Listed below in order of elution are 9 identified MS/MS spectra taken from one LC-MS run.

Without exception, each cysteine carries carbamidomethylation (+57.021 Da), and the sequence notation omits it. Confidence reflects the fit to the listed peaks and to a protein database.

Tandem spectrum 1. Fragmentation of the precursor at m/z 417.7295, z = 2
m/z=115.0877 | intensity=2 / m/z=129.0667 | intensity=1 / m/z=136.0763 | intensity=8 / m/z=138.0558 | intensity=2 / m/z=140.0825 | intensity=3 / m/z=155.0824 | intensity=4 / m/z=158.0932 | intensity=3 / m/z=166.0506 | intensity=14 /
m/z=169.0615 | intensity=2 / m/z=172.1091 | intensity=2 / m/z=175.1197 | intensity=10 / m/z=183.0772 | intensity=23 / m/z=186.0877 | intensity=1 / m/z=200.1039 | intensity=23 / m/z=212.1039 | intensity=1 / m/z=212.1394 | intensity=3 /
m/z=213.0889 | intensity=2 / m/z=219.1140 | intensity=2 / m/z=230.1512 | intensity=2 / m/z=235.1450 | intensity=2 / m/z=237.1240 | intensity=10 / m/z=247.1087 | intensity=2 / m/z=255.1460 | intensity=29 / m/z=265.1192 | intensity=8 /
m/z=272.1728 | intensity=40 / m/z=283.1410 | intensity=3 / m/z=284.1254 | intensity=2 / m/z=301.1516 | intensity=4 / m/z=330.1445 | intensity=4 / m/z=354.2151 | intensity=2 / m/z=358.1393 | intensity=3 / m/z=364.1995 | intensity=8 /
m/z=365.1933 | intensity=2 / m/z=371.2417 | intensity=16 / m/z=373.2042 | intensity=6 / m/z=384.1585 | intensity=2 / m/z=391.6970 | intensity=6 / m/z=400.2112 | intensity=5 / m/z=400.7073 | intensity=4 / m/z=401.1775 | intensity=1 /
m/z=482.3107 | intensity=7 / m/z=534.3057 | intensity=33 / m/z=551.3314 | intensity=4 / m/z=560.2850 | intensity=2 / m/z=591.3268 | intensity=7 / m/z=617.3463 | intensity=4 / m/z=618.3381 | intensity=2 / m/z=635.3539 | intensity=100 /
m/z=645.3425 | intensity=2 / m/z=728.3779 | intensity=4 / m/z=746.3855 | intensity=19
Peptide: AQTYVPR
Reliability: near certain
Elemental formula: C37H59N11O11; Error: +5.9 ppm; Explained intensity: 77%; Cleavages seen: 5 of 6
Interpreted peaks: 136.0763 Imm-Y, 158.0932 y1-NH3, 172.1091 a2, 175.1197 y1, 183.0772 b2-NH3, 200.1039 b2, 237.1240 int(TY-CO), 247.1087 int(TY-H2O), 255.1460 y2-NH3, 265.1192 int(TY), 272.1728 y2, 283.1410 b3-H2O, 284.1254 b3-NH3, 301.1516 b3, 354.2151 y3-NH3, 371.2417 y3, 373.2042 y6-H2O^2, 534.3057 y4, 617.3463 y5-H2O, 635.3539 y5, 746.3855 y6-NH3

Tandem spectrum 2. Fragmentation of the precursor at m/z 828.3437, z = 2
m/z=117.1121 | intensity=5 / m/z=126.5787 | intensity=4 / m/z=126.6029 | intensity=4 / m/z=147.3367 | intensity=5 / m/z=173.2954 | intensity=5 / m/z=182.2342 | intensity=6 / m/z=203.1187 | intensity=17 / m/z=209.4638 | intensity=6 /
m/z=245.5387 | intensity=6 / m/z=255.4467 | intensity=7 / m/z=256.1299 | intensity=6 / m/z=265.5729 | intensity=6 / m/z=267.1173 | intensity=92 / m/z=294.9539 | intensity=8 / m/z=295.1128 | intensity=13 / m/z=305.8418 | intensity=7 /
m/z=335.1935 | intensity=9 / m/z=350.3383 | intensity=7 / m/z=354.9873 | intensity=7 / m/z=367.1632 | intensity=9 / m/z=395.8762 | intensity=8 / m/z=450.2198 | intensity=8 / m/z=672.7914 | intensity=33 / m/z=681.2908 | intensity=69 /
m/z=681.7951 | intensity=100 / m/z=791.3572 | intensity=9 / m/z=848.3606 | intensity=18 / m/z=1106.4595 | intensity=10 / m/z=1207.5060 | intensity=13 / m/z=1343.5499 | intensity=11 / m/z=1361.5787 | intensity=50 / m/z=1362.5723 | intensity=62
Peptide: M(ox)FPGTEEGPEDDSTK
Reliability: near certain
Elemental formula: C68H102N16O30S; Error: +3.6 ppm; Explained intensity: 81%; Cleavages seen: 7 of 14
Interpreted peaks: 256.1299 int(PGT), 267.1173 a2, 295.1128 b2, 335.1935 y3, 450.2198 y4, 672.7914 y13-NH3^2, 681.2908 y13^2, 681.7951 y13^2 iso1, 791.3572 y7, 848.3606 y8, 1106.4595 y10, 1207.5060 y11, 1343.5499 y13-H2O, 1361.5787 y13, 1362.5723 y13 iso1

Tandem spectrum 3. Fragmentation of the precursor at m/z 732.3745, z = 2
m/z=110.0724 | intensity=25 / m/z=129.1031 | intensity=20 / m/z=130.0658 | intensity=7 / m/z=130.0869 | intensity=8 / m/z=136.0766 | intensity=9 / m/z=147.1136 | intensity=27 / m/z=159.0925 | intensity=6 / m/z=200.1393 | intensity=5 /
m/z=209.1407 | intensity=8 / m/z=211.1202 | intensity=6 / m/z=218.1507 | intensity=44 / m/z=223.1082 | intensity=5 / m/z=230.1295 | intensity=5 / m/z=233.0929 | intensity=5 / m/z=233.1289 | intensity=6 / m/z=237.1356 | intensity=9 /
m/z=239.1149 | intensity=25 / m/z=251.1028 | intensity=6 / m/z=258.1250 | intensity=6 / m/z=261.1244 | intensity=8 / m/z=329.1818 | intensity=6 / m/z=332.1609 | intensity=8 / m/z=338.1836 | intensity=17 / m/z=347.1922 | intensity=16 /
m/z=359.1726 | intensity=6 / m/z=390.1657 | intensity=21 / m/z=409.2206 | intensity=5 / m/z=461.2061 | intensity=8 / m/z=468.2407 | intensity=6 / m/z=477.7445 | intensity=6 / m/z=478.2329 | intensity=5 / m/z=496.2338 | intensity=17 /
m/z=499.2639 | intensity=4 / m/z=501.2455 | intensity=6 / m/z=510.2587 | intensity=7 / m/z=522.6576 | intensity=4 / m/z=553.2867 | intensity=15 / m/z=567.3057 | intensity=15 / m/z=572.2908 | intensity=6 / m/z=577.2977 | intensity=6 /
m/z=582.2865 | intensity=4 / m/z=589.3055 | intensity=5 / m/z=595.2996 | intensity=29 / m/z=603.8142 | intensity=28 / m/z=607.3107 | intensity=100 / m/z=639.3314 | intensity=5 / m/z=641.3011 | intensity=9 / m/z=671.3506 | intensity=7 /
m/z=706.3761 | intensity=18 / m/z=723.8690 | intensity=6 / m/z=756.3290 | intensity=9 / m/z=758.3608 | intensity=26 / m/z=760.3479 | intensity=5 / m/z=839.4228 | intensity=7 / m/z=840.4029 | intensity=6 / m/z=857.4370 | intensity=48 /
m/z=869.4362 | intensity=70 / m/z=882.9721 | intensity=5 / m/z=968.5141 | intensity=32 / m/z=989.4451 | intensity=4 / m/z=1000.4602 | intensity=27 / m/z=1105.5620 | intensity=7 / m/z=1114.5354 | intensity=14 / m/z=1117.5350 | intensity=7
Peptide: WATHVYVPYEAK
Reliability: near certain
Elemental formula: C71H98N16O18; Error: +6.8 ppm; Explained intensity: 84%; Cleavages seen: 11 of 11
Interpreted peaks: 110.0724 Imm-H, 129.1031 y1-H2O, 130.0869 y1-NH3, 136.0766 Imm-Y, 147.1136 y1, 159.0925 Imm-W, 200.1393 y2-H2O, 209.1407 int(HV-CO), 211.1202 int(TH-CO), 218.1507 y2, 230.1295 a2, 233.1289 int(PY-CO), 237.1356 int(HV), 239.1149 int(TH), 258.1250 b2, 261.1244 int(PY), 329.1818 y3-H2O, 338.1836 int(THV), 347.1922 y3, 359.1726 b3, 390.1657 int(PYE), 409.2206 int(ATHV), 461.2061 int(PYEA), 477.7445 b8^2, 496.2338 b4, 499.2639 int(HVYV), 501.2455 int(THVY), 510.2587 y4, 553.2867 y9^2, 567.3057 a5, 577.2977 b5-H2O, 589.3055 y5-H2O, 595.2996 b5, 603.8142 y10^2, 607.3107 y5, 639.3314 y11^2, 706.3761 y6, 723.8690 prec-NH3^2, 758.3608 b6, 839.4228 b7-H2O, 857.4370 b7, 869.4362 y7, 968.5141 y8, 1105.5620 y9, 1117.5350 b9

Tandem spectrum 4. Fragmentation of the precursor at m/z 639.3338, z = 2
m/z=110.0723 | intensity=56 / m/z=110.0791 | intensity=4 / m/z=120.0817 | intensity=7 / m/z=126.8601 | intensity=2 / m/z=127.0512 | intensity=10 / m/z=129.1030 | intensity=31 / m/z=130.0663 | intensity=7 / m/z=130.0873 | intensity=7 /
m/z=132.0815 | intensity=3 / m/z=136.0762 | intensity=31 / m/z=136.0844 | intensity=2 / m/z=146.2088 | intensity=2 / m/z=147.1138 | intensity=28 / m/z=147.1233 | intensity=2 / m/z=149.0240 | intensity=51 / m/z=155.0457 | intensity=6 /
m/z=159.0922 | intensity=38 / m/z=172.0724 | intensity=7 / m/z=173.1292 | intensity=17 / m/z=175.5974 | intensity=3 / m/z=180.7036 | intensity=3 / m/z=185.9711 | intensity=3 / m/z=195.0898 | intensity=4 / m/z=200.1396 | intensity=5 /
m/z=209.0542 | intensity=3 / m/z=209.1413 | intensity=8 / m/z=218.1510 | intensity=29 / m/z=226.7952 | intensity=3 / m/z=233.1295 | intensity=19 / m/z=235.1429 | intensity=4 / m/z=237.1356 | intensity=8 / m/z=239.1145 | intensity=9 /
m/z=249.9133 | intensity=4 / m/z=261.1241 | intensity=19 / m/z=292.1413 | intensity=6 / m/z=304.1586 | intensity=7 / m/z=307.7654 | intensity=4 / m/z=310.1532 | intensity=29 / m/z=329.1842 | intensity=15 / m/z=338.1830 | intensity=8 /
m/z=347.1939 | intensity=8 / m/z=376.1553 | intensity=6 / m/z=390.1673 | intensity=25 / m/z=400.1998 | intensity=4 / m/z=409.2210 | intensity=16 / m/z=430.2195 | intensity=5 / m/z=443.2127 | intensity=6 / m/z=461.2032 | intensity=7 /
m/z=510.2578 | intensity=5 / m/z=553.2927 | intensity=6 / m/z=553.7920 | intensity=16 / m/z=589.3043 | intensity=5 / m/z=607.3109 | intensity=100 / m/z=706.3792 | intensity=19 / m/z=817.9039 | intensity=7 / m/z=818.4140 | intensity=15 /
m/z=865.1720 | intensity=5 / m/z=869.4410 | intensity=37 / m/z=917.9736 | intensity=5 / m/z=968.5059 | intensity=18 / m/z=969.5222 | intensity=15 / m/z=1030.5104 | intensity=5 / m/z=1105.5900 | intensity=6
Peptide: ATHVYVPYEAK
Reliability: near certain
Elemental formula: C60H88N14O17; Error: +6.1 ppm; Explained intensity: 67%; Cleavages seen: 9 of 10
Interpreted peaks: 110.0723 Imm-H, 129.1030 y1-H2O, 130.0873 y1-NH3, 136.0762 Imm-Y, 147.1138 y1, 200.1396 y2-H2O, 209.1413 int(HV-CO), 218.1510 y2, 233.1295 int(PY-CO), 237.1356 int(HV), 239.1145 int(TH), 261.1241 int(PY), 292.1413 b3-H2O, 304.1586 y5^2, 310.1532 b3, 329.1842 y3-H2O, 338.1830 int(THV), 347.1939 y3, 390.1673 int(PYE), 400.1998 int(HVY), 409.2210 b4, 461.2032 int(PYEA), 510.2578 y4, 553.2927 y9^2, 589.3043 y5-H2O, 607.3109 y5, 706.3792 y6, 869.4410 y7, 968.5059 y8

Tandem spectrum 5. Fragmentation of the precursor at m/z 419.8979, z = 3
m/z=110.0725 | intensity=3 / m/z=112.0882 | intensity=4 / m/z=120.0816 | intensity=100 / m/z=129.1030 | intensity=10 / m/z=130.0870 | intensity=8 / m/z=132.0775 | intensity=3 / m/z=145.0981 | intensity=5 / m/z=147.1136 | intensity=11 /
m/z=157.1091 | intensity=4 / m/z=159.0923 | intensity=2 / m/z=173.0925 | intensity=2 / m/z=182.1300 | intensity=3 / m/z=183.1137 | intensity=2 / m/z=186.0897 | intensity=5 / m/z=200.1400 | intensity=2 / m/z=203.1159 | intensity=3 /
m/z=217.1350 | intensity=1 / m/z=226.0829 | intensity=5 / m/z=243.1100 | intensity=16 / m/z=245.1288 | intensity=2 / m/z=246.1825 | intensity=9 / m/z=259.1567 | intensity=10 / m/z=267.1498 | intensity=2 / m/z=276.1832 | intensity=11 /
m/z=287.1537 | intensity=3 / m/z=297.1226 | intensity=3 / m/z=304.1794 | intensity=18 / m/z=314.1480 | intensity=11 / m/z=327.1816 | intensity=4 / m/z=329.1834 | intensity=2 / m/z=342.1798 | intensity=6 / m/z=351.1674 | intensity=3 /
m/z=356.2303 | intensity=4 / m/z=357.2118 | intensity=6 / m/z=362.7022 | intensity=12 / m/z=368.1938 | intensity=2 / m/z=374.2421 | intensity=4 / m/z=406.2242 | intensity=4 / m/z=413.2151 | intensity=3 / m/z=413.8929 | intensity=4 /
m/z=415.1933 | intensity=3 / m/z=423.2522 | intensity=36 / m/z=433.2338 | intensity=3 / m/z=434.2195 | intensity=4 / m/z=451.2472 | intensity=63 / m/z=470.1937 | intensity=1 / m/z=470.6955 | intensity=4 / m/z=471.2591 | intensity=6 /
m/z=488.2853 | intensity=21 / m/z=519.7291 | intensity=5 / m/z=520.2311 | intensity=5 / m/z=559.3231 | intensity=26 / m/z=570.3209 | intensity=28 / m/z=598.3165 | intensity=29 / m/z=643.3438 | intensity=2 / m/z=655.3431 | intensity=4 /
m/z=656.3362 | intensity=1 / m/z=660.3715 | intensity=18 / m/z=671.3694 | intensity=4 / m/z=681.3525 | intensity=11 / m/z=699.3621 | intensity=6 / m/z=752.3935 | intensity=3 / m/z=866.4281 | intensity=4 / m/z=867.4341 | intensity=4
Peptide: RFFFTANQVK
Reliability: near certain
Elemental formula: C60H88N16O14; Error: +4.2 ppm; Explained intensity: 85%; Cleavages seen: 8 of 9
Interpreted peaks: 112.0882 Imm-R-NH3, 120.0816 Imm-F, 129.1030 y1-H2O, 130.0870 y1-NH3, 145.0981 int(TA-CO), 147.1136 y1, 173.0925 int(TA), 186.0897 int(AN), 243.1100 int(NQ), 246.1825 y2, 276.1832 a2, 287.1537 b2-NH3, 304.1794 b2, 314.1480 int(ANQ), 342.1798 int(NQV), 356.2303 y3-H2O, 357.2118 y3-NH3, 374.2421 y3, 413.2151 int(ANQV), 413.8929 prec-H2O^3, 415.1933 int(TANQ), 423.2522 a3, 433.2338 b3-H2O, 434.2195 b3-NH3, 451.2472 b3, 471.2591 y4-NH3, 488.2853 y4, 559.3231 y5, 570.3209 a4, 598.3165 b4, 643.3438 y6-NH3, 660.3715 y6, 671.3694 a5, 681.3525 b5-H2O, 699.3621 b5, 752.3935 b6-H2O, 866.4281 b7-H2O, 867.4341 b7-H2O iso1

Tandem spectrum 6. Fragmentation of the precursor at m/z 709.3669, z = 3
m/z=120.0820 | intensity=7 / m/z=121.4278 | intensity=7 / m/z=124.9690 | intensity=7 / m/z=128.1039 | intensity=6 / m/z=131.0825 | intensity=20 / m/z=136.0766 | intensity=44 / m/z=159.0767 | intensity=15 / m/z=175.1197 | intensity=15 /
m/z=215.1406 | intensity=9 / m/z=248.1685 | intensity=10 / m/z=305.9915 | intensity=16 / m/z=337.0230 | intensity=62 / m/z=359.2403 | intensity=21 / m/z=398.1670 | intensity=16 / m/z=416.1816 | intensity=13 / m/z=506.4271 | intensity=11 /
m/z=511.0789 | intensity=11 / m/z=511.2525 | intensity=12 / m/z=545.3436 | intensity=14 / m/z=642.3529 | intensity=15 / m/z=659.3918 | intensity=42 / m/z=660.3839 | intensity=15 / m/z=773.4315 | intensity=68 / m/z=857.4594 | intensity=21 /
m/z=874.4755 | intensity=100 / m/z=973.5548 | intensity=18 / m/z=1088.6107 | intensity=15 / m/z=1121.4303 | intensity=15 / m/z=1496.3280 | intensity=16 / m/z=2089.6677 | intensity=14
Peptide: SASSTLLSEYNVTNNSVALR
Reliability: very likely
Elemental formula: C89H148N26O34; Error: +6.5 ppm; Explained intensity: 63%; Cleavages seen: 8 of 19
Interpreted peaks: 131.0825 a2, 136.0766 Imm-Y, 159.0767 b2, 175.1197 y1, 215.1406 int(TL), 359.2403 y3, 416.1816 b5-H2O, 545.3436 y5, 642.3529 b7-H2O, 659.3918 y6, 773.4315 y7, 857.4594 y8-NH3, 874.4755 y8, 973.5548 y9

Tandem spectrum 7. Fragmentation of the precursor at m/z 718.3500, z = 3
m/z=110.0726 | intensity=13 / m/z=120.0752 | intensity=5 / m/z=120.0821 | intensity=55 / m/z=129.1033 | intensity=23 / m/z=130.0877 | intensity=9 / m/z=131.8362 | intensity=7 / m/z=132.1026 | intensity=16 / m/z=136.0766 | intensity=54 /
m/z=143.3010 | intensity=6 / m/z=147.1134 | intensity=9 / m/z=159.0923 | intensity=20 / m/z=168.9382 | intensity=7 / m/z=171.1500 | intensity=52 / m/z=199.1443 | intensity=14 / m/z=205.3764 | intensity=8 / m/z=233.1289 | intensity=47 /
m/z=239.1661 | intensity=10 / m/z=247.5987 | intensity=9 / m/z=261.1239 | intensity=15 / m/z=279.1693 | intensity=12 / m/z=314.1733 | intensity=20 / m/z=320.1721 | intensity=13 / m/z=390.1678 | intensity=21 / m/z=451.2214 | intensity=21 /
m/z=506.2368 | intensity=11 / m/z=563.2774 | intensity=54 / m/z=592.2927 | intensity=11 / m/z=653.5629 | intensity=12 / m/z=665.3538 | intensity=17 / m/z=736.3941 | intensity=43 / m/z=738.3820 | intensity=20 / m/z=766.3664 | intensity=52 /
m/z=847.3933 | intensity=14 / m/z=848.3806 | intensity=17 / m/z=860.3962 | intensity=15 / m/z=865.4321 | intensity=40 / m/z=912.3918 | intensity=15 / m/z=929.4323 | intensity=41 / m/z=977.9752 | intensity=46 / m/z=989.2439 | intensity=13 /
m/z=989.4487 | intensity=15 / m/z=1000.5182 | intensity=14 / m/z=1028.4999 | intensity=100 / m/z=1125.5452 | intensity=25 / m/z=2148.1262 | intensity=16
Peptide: GNWATHVYVPYEAKEEFL
Reliability: near certain
Elemental formula: C102H141N23O29; Error: +0.7 ppm; Explained intensity: 62%; Cleavages seen: 9 of 17
Interpreted peaks: 110.0726 Imm-H, 120.0821 Imm-F, 132.1026 y1, 136.0766 Imm-Y, 159.0923 Imm-W, 233.1289 int(PY-CO), 261.1239 int(PY), 279.1693 y2, 390.1678 int(PYE), 506.2368 b9-NH3^2, 563.2774 b10^2, 665.3538 y5, 736.3941 y6, 766.3664 b7, 865.4321 y7, 912.3918 b8-NH3, 929.4323 b8, 1028.4999 b9, 1125.5452 b10

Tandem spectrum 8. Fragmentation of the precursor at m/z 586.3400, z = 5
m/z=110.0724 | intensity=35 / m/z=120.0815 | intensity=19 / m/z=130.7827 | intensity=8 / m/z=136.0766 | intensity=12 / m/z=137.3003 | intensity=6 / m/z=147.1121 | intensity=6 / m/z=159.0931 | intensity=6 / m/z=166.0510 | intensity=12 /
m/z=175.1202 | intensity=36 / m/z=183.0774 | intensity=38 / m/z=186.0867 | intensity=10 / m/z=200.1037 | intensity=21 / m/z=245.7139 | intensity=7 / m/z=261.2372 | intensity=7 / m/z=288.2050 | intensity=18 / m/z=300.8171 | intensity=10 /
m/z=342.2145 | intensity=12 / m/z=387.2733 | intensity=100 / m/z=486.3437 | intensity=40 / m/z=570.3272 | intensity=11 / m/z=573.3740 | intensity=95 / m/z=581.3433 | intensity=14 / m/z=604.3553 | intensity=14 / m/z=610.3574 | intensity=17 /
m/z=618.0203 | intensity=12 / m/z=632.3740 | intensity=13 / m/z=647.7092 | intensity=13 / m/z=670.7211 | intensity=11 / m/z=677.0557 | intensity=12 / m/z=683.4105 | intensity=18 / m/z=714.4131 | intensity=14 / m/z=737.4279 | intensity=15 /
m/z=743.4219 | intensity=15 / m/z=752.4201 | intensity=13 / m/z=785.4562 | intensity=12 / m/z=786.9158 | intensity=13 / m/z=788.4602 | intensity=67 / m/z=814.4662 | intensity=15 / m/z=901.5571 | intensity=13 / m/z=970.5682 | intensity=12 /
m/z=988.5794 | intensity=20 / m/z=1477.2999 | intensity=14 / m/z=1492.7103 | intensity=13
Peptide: AQTYVPRLVRMKVFHLSLSQSVVLR
Reliability: very likely
Elemental formula: C133H223N39O33S; Error: -1.9 ppm; Explained intensity: 62%; Cleavages seen: 9 of 24
Interpreted peaks: 110.0724 Imm-H, 120.0815 Imm-F, 136.0766 Imm-Y, 175.1202 y1, 183.0774 b2-NH3, 200.1037 b2, 288.2050 y2, 342.2145 y6-H2O^2, 387.2733 y3, 486.3437 y4, 573.3740 y5, 788.4602 y7, 901.5571 y8, 970.5682 b16^2, 988.5794 y9

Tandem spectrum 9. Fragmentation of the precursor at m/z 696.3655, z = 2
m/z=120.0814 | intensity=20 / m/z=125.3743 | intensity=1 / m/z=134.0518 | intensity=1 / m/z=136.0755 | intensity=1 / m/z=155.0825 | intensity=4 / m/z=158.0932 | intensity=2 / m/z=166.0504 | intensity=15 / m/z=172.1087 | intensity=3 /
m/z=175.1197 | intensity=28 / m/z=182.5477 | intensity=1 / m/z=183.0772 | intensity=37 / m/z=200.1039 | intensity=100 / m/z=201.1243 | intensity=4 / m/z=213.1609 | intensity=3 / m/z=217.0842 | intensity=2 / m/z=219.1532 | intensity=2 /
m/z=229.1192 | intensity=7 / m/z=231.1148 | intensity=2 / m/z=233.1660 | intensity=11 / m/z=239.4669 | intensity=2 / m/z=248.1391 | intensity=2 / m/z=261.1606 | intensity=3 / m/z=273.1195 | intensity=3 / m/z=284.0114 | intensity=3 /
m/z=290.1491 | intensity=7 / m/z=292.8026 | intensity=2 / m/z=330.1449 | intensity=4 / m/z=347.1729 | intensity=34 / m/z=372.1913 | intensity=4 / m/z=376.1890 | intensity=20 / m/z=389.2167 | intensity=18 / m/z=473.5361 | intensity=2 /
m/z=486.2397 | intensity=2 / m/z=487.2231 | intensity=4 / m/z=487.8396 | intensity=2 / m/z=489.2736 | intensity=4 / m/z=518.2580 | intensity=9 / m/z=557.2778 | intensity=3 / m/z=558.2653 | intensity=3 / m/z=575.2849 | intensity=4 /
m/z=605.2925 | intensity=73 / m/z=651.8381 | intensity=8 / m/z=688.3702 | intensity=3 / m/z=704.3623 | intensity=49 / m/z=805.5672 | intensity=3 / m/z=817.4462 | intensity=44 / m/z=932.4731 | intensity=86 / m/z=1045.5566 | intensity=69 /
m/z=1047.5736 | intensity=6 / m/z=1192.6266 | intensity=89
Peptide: AQFLDLVSEVDR
Reliability: near certain
Elemental formula: C61H98N16O21; Error: +5.2 ppm; Explained intensity: 93%; Cleavages seen: 10 of 11
Interpreted peaks: 120.0814 Imm-F, 158.0932 y1-NH3, 172.1087 a2, 175.1197 y1, 183.0772 b2-NH3, 200.1039 b2, 201.1243 int(LD-CO), 213.1609 int(LV), 217.0842 int(SE), 229.1192 int(LD), 233.1660 int(FL-CO), 261.1606 int(FL), 273.1195 y2-NH3, 290.1491 y2, 330.1449 b3-NH3, 347.1729 b3, 372.1913 y3-NH3, 376.1890 int(FLD), 389.2167 y3, 489.2736 int(FLDL), 518.2580 y4, 557.2778 b5-H2O, 575.2849 b5, 605.2925 y5, 651.8381 y11-H2O^2, 688.3702 b6, 704.3623 y6, 817.4462 y7, 932.4731 y8, 1045.5566 y9, 1192.6266 y10

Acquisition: The sample was prepared from Homo sapiens. Peptide fragmentation: HCD.